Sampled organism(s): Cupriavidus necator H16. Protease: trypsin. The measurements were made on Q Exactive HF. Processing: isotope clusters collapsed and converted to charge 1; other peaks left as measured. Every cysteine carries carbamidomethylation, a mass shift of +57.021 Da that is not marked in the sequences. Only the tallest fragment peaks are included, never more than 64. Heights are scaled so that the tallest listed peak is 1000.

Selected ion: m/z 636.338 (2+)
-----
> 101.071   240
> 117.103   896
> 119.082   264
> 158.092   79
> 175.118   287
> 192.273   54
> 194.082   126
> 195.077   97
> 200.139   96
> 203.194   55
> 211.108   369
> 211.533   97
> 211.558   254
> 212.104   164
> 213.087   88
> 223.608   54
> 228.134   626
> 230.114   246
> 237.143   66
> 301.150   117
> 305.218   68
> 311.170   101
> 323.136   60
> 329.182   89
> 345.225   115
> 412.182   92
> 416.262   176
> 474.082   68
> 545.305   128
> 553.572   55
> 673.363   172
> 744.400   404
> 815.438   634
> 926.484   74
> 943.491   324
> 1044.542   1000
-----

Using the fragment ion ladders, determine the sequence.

The precursor is at m/z 636.338, its charge is 2+, and its neutral mass is 1270.661 Da.

y series from the C-terminal end, starting value H2O + H+ (19.018):
y1 175.118: +156.100 = R
y3 345.225: +170.107 = maybe A + V, or G + L/I; order not shown
y4 416.262: +71.037 = A
y5 545.305: +129.043 = E
y6 673.363: +128.058 = Q
y7 744.400: +71.037 = A
y8 815.438: +71.038 = A
y9 943.491: +128.053 = Q
y10 1044.542: +101.051 = T
Last y -> MH+ (whole peptide): 227.13 = maybe A + R, or L/I + N, or Q + V; order not shown

For the b series, read from the N-terminus and start from a proton (1.007):
b2 228.134: +227.127 = maybe A + R, or L/I + N, or Q + V; order not shown
b3 329.182: +101.048 = T

From these steps alone: (227.127 Da)TQAAQEA(170.107 Da)R.

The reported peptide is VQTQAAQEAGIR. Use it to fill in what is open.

The gap of 227.127 is VQ, calculated 227.127.
The gap of 170.107 is GI, calculated 170.106.
The peptide's calculated mass is 1270.663 Da.

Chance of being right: 99%
Labelled peaks: y1 +R at 175.12 | y3 +GI at 345.23 | y4 +A at 416.26 | y5 +E at 545.31 | y6 +Q at 673.36 | y7 +A at 744.40 | y8 +A at 815.44 | y9 +Q at 943.49 | y10 +T at 1044.54 | b2 +VQ at 228.13 | b3 +T at 329.18 | y1-NH3 at 158.09 | b2-NH3 at 211.11 | b3-H2O at 311.17 | a2 at 200.14 | int. QT-H2O at 212.10 | int. QT at 230.11 | int. TQA at 301.15 | imm Q at 101.07